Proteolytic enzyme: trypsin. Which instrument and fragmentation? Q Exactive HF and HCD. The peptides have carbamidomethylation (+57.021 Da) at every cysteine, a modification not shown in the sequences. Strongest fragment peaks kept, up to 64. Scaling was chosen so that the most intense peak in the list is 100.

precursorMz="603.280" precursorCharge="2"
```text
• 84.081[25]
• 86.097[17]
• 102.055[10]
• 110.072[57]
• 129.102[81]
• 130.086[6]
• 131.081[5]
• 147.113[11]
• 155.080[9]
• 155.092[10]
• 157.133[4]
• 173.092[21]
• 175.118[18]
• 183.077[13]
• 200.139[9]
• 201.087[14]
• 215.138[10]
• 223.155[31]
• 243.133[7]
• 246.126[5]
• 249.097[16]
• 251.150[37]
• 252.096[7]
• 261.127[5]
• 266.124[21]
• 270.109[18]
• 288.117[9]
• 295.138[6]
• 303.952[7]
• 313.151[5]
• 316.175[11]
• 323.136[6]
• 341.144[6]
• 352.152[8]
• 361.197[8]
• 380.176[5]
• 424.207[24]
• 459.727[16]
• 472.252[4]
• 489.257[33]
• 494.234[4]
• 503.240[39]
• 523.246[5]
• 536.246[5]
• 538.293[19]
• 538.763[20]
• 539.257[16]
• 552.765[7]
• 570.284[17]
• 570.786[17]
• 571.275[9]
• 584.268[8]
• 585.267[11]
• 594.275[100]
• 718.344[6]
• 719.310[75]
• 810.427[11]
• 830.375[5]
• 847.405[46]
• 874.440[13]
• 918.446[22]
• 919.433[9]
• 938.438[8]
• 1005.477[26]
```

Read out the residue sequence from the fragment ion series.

A neutral mass of 1204.545 Da follows from the precursor at m/z 603.280 with charge 2+.

Reading the y ions from the C-terminus, with water plus a proton (19.018) as the start:
y1 175.118: +156.100 = R
y2 361.197: +186.079 = W
y3 489.257: +128.060 = Q
y5 719.310: +230.053 = possibly D + D
y6 847.405: +128.095 = K
y7 918.446: +71.041 = A
y8 1005.477: +87.031 = S
The whole peptide (MH+) lies 200.08 above the last y ion, matching a gap that fits A + E (order open)

Here is the b series, read from the N-terminus and starting from a proton (1.007):
b2 201.087: +200.080 = a gap that fits A + E (order open)
b3 288.117: +87.030 = S

From these steps alone: <gap 200.080>SAK<gap 230.053>QWR.

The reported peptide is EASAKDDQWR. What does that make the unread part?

200.080 Da is EA, whose residues add up to 200.080.
230.053 Da is DD, whose residues add up to 230.054.
Its calculated mass is 1204.547 Da, and the precursor gives 1204.545.

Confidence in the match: 99%
Peaks accounted for: 175.118 -> y1, 361.197 -> y2, 489.257 -> y3, 719.310 -> y5, 847.405 -> y6, 424.207 -> y6 2+, 918.446 -> y7, 459.727 -> y7 2+, 1005.477 -> y8, 503.240 -> y8 2+, 538.763 -> y9 2+, 201.087 -> b2, 288.117 -> b3, 830.375 -> y6-NH3, 494.234 -> y8-H2O 2+, 183.077 -> b2-H2O, 270.109 -> b3-H2O, 341.144 -> b4-H2O, 584.268 -> b6-H2O, 102.055 -> a1, 173.092 -> a2, 594.275 -> p-H2O 2+, 200.139 -> internal AK, 84.081 -> K-NH3 immonium